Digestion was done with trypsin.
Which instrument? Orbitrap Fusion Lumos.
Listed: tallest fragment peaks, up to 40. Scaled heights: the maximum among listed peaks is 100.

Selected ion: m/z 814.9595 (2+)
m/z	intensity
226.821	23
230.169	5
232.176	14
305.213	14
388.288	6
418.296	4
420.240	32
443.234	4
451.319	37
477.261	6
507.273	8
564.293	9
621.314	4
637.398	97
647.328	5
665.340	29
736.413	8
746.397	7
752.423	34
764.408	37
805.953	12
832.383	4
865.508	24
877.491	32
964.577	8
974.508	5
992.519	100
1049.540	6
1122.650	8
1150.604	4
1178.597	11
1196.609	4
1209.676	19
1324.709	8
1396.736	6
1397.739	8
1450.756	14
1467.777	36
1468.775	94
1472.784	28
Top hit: [+304.2071]-DSGTVLDWK[+304.2071]
Confidence in the match: very high
Also possible: none
Modified residues: a TMTpro tag on the N-terminus and a TMTpro tag on K9; Mass error: -1.4 ppm; Share of listed intensity explained: 66%; Bond coverage: 8 of 8; Observed mass: 1627.904 Da; Order not fixed by the main ion series: none
Peak labels: y1 at 451.319, y2 at 637.398, y3 at 752.423, y4 at 865.508, y5 at 964.577, y7 at 1122.650, y8 at 1209.676, b1 at 420.240, b2 at 507.273, b3 at 564.293, b4 at 665.340, b5 at 764.408, b6 at 877.491, b7 at 992.519, b8 at 1178.597, b4-H2O at 647.328, b5-H2O at 746.397, b7-H2O at 974.508, a5 at 736.413, a8 at 1150.604, parent-H2O^2 at 805.953, cleaved tag at 305.213